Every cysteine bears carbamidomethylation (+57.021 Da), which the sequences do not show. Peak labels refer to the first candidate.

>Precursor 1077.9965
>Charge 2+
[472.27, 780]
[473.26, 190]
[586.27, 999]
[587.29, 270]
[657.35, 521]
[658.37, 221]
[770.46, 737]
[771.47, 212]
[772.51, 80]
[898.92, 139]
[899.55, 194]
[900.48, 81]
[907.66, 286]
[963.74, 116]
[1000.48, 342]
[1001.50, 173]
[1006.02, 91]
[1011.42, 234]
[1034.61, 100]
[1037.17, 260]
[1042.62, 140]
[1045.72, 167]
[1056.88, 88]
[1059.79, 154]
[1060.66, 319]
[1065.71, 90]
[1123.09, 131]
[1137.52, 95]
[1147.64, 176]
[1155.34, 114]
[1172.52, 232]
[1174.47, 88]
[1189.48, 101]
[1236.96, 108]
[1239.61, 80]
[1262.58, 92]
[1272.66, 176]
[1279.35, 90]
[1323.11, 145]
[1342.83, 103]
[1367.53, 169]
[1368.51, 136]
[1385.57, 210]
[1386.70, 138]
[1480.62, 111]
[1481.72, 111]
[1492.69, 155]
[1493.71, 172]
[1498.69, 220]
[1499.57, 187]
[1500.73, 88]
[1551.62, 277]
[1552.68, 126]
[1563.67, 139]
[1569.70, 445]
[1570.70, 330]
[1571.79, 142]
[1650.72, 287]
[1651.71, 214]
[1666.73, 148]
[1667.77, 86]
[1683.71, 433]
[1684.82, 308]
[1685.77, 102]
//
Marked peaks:
ion	m/z
y4	472.27
y5	586.27
y6	657.35
y7	770.46
y8	899.55
y9	1000.48
y10	1147.64
y11	1262.58
y13	1492.69
y14	1563.67
y15	1650.72
y16 2+	907.66
b10	1155.34
b12	1385.57
b13	1498.69
b14	1569.70
b15	1683.71
b10-H2O	1137.52
b12-H2O	1367.53
b13-H2O	1480.62
b14-H2O	1551.62
b15-NH3	1666.73
y4 13C	473.26
y5 13C	587.29
y6 13C	658.37
y7 13C	771.47
y8 13C	900.48
y9 13C	1001.50
b12-H2O 13C	1368.51
b12 13C	1386.70
y13 13C	1493.71
b13 13C	1499.57
b14-H2O 13C	1552.68
b14 13C	1570.70
y15 13C	1651.71
b15-NH3 13C	1667.77
b15 13C	1684.82
Hits:
  DLLYSADDDFTELANPAER (prob. 99%)
Mods: none; Bonds covered: 12 of 18; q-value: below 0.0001; Neutral mass: 2153.978 Da; Order not fixed by the main ion series: D1-L3, P16-R19

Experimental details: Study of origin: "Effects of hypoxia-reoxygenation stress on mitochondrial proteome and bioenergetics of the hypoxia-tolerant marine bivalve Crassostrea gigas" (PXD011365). The sample was obtained from Magallana gigas. Recorded for this sample: material: gill mitochondria; extract: phosphoprotein-enriched mitochondrial proteins. Digestion of the proteins employed trypsin. Fragment masses are of low resolution, good to about 0.5 m/z.